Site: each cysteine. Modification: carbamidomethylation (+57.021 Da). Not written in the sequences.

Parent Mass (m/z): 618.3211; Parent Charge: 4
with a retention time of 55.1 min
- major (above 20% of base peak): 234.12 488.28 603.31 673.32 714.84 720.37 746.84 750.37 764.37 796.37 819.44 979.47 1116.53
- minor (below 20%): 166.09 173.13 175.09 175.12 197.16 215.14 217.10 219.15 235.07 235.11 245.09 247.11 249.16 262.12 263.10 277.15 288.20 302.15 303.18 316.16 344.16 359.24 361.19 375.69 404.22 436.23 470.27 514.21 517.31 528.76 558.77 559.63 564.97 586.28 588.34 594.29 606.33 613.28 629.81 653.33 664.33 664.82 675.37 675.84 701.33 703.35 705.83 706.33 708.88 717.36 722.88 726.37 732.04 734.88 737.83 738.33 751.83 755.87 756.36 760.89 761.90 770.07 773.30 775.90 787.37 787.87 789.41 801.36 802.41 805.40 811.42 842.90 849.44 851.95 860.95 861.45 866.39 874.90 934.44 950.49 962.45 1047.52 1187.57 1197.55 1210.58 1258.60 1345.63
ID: YLECSALTQRGLKTVFDEAIR (confidence 0.90)
Modified residues: only the fixed ones | Theoretical neutral mass: 2469.2686 Da | Mass error: -5.4 ppm | Bond coverage: 9 of 20 | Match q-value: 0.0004
Explained peaks:
y1: 175.12
a2: 249.16
b2: 277.15
y2: 288.20
y3: 359.24
y6²⁺: 375.69
y4-H2O: 470.27
y4: 488.28
y5-NH3: 586.28
y5: 603.31
y19³⁺: 732.04
y6: 750.37
b13²⁺: 760.89
b14-H2O²⁺: 802.41
b14²⁺: 811.42
y7: 849.44
b15-H2O²⁺: 851.95
b15²⁺: 860.95
b15²⁺ isotope: 861.45
y8: 950.49
b18-H2O²⁺: 1047.52

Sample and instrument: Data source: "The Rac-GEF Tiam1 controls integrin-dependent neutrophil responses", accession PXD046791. The origin of the sample is Mus musculus. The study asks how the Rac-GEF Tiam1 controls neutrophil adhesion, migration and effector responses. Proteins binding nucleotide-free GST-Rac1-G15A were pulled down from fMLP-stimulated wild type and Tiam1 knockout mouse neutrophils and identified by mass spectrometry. Conditions of this sample: material: neutrophils; treatment: fMLP; bait GST-Rac1-G15A; extract: GST-Rac1-G15A pull-down, high-pH reversed-phase fractions. The proteins had been digested by trypsin. Fragment spectra were generated by HCD and measured on Orbitrap Fusion Lumos.